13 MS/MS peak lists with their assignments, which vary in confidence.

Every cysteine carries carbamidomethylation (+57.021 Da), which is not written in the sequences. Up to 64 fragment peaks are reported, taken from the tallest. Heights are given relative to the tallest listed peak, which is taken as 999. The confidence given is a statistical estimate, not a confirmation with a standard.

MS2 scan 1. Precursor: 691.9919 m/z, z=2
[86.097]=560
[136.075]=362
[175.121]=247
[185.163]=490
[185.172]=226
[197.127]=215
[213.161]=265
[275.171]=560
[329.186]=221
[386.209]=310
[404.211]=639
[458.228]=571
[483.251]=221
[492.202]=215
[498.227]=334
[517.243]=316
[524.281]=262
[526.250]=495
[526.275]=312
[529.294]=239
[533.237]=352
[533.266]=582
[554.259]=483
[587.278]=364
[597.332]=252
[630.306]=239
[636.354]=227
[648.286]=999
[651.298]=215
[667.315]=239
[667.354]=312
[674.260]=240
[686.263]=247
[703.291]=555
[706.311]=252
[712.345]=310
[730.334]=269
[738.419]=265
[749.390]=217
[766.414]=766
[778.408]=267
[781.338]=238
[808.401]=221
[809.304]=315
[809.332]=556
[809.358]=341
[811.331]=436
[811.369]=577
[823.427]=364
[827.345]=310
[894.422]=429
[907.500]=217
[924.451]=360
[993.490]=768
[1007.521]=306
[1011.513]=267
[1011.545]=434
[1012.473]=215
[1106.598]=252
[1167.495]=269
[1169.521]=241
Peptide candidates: no peptide assigned
Measured neutral mass: 1381.969 Da

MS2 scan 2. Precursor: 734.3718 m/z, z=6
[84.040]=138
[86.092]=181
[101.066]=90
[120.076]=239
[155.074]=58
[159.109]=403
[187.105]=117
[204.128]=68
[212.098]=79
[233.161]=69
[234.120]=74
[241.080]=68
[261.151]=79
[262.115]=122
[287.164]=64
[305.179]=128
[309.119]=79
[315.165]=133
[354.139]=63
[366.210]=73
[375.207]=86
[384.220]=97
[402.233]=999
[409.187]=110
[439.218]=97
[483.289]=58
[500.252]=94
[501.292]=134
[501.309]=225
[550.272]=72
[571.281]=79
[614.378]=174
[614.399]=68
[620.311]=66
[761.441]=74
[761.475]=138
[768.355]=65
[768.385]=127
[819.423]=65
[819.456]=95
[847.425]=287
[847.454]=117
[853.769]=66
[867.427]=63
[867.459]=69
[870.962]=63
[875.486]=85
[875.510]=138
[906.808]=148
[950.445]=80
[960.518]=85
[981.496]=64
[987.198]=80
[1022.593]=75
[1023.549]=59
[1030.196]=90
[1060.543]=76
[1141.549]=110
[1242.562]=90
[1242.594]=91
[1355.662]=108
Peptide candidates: no confident match
Measured neutral mass: 4400.187 Da

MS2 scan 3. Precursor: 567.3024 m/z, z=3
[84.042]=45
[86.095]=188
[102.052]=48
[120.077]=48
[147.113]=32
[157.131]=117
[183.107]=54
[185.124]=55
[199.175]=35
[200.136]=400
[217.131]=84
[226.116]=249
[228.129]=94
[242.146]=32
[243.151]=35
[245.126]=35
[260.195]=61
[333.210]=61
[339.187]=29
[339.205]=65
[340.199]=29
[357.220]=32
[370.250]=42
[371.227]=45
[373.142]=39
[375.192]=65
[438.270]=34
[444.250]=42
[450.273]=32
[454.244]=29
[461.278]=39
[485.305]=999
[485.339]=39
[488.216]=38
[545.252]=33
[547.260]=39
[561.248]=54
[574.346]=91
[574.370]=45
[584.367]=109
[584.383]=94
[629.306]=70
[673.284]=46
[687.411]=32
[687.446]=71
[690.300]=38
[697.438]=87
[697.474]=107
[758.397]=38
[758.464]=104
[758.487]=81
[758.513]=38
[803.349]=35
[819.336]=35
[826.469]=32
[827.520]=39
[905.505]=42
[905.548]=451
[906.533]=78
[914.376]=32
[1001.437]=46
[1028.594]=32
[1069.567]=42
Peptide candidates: no confident match
Measured neutral mass: 1698.885 Da

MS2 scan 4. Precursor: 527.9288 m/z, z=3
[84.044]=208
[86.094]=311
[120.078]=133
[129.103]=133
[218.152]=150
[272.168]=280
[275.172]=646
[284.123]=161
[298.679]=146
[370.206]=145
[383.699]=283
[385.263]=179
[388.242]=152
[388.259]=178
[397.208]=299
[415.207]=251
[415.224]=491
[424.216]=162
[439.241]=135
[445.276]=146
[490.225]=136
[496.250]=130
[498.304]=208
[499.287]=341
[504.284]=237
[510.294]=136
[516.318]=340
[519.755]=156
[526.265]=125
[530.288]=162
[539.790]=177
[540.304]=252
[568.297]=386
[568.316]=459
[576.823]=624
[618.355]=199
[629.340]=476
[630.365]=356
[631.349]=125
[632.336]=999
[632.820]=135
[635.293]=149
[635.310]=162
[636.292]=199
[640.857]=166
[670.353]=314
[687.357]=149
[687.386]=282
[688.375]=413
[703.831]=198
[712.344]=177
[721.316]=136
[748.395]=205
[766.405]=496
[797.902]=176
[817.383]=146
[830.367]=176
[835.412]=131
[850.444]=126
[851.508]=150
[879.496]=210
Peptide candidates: none found
Measured neutral mass: 1580.765 Da

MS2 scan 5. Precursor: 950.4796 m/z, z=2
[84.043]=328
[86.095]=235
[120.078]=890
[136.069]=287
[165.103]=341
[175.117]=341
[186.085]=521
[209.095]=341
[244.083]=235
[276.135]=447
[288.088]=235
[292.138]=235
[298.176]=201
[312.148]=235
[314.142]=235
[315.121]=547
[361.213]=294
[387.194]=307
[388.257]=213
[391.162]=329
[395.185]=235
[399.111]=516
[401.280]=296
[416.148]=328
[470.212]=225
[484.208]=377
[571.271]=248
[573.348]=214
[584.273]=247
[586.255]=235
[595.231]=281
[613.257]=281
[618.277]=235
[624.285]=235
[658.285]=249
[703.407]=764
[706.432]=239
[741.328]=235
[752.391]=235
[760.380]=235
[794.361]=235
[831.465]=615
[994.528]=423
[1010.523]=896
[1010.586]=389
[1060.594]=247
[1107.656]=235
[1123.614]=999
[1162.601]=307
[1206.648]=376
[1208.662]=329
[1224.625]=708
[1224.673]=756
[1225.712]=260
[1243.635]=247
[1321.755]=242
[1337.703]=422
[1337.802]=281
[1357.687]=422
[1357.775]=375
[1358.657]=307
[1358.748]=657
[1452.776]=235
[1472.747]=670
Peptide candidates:
1) [Acetyl]-MSQLSSTLKRYTESAR, tentative
Measured neutral mass: 1898.945 Da
Fragment ions:
* 175.117 = y1
* 1010.523 = y8
* 1123.614 = y9
* 1224.673 = y10
* 1337.703 = b11
* 1206.648 = y10-H2O
* 658.285 = b6-H2O
* 84.043 = imm. E-H2O
* 86.095 = imm. L/I

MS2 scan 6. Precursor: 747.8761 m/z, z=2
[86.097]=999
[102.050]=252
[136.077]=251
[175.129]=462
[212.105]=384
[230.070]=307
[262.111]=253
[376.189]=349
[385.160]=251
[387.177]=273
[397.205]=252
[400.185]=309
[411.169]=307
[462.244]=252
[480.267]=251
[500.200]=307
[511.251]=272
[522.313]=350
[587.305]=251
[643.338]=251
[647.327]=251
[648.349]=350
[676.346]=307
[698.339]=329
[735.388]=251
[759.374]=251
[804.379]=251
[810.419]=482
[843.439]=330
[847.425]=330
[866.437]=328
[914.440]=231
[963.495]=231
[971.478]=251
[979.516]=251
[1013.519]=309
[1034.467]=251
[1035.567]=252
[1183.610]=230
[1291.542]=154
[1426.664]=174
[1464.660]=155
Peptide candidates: unassigned
Measured neutral mass: 1493.738 Da

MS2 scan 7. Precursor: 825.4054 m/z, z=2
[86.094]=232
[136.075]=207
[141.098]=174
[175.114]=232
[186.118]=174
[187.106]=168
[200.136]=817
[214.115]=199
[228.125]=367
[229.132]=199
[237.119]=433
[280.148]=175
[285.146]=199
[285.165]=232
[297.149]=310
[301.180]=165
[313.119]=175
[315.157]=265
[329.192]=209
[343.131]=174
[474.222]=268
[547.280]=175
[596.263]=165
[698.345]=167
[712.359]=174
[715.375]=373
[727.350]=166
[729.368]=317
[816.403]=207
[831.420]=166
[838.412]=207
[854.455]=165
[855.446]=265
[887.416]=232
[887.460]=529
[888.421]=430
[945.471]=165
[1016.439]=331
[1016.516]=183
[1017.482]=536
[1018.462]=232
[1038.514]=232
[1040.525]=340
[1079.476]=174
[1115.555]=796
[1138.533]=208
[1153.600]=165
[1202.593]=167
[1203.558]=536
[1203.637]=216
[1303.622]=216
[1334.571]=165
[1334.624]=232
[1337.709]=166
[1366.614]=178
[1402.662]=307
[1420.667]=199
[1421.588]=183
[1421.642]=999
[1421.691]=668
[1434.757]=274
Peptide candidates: not identified
Measured neutral mass: 1648.796 Da

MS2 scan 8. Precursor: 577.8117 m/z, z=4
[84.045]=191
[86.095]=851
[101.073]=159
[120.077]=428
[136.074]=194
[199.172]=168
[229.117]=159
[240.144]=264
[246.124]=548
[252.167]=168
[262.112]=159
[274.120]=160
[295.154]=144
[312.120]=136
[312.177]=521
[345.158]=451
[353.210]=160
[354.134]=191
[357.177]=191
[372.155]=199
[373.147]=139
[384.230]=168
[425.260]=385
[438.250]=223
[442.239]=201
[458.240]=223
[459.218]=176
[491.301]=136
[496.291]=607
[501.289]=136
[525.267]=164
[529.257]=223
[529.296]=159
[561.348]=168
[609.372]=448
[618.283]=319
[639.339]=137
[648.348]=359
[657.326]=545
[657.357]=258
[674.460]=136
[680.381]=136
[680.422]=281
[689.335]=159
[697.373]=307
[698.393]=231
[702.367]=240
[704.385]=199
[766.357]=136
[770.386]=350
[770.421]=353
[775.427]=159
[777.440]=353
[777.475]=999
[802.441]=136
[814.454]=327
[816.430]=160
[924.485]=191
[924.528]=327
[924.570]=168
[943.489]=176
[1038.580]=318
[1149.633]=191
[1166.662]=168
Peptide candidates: not identified
Measured neutral mass: 2307.218 Da

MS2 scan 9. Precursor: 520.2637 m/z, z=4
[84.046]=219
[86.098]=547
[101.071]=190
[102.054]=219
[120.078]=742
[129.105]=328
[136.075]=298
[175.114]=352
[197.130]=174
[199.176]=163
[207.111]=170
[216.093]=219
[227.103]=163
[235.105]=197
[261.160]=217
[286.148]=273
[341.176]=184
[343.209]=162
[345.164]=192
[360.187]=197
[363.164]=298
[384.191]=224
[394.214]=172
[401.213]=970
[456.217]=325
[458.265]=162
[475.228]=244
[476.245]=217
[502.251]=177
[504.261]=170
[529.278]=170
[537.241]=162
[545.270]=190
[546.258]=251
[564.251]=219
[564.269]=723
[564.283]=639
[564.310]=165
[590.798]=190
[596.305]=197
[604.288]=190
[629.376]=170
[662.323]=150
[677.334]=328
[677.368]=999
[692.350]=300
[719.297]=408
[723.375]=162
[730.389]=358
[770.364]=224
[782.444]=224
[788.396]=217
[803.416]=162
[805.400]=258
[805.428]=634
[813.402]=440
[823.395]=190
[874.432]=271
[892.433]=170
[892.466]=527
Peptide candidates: unknown
Measured neutral mass: 2077.026 Da

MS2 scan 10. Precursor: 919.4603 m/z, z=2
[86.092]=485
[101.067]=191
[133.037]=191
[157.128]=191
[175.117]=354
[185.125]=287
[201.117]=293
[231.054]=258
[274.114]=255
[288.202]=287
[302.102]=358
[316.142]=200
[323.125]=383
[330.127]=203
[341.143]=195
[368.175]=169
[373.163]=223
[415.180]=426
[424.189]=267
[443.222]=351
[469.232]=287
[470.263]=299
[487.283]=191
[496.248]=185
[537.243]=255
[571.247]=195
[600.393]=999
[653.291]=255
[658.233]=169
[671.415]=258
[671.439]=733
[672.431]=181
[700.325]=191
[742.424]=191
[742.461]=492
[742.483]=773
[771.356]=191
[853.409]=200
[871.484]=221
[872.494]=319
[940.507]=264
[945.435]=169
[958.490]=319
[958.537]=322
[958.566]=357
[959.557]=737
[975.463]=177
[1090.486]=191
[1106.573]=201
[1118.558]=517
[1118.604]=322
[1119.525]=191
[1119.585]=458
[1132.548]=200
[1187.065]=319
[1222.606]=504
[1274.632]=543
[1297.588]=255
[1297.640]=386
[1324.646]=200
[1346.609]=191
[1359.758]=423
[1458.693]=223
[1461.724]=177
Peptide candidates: none found
Measured neutral mass: 1836.906 Da

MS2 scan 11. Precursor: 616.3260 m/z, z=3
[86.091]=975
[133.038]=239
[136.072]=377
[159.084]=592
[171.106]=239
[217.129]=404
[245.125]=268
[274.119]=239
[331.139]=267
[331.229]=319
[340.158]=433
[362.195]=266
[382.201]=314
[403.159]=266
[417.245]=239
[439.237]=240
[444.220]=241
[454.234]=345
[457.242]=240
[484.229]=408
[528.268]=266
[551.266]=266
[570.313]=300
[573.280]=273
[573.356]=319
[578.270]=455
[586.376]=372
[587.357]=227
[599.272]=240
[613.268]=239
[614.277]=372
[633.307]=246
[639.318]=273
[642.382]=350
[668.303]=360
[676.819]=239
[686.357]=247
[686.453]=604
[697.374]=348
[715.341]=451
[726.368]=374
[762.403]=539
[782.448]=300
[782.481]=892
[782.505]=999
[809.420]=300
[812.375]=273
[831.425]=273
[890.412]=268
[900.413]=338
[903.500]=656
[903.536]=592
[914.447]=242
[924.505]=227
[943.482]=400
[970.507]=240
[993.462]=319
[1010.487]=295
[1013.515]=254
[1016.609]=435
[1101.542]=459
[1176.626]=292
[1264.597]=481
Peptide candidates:
1) VAASQLTCLGCLELIAK, fair
Measured neutral mass: 1845.956 Da
Fragment ions:
* 331.229 = y3
* 573.356 = y5
* 686.453 = y6
* 903.500 = y8
* 1176.626 = y10
* 457.242 = b5
* 439.237 = b5-H2O

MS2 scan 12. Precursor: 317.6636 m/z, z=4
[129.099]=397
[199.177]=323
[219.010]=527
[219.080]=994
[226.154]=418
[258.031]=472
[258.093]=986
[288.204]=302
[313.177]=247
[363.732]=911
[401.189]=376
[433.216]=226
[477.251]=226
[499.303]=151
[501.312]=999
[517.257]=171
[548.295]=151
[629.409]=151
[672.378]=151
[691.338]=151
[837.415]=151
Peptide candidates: unknown
Measured neutral mass: 1266.625 Da

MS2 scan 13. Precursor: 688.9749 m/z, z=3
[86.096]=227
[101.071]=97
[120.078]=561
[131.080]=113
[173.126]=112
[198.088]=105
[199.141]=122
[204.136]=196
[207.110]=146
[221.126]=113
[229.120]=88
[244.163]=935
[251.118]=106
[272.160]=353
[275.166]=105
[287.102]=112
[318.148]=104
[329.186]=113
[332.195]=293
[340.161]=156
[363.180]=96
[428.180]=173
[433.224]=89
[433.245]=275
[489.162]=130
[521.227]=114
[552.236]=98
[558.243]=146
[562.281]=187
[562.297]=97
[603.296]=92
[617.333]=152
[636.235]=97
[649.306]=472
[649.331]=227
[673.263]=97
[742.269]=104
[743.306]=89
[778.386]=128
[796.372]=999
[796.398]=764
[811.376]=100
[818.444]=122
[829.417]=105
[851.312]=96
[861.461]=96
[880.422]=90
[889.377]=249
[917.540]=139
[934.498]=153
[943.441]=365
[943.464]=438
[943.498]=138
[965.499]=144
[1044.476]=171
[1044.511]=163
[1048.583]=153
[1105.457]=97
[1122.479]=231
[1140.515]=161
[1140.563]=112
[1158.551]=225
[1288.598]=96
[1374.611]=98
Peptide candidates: unassigned
Measured neutral mass: 2063.903 Da

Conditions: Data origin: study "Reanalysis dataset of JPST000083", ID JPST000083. Sample species: Homo sapiens. The proteins were cleaved with trypsin. MS instrument: TripleTOF 5600.